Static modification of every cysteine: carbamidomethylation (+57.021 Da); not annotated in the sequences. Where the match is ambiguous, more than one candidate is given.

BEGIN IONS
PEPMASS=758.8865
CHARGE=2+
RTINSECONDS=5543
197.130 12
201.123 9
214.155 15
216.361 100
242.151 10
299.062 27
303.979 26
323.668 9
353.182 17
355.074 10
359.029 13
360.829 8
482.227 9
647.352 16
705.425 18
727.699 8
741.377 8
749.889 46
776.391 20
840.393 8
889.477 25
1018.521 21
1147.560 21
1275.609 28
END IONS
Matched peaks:
647.352,y5
776.391,y6 +E
889.477,y7 +L
1018.521,y8 +E
1147.560,y9 +E
1275.609,y10 +Q
242.151,b2 +QL
741.377,b6
353.182,b3-NH3
482.227,b4-NH3
214.155,a2
749.889,precursor-H2O^2
Shortlist:
1) QLQEELEMLVER	confident
Theoretical neutral mass: 1515.7603 Da
Error: -1.2 ppm
Share of listed intensity explained: 49%
Observed mass: 1515.758 Da
Order not shown by the fragments: Q1-L2, M8-R12

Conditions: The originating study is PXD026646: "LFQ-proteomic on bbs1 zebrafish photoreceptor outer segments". organism=Danio rerio. Sample conditions: material: photoreceptor outer segments (retina); genotype: bbs1 knockout; time: adult, 5 months; extract: sucrose gradient enriched outer segments. Proteolysis: trypsin. MS instrument: Q Exactive HF | fragmentation: HCD.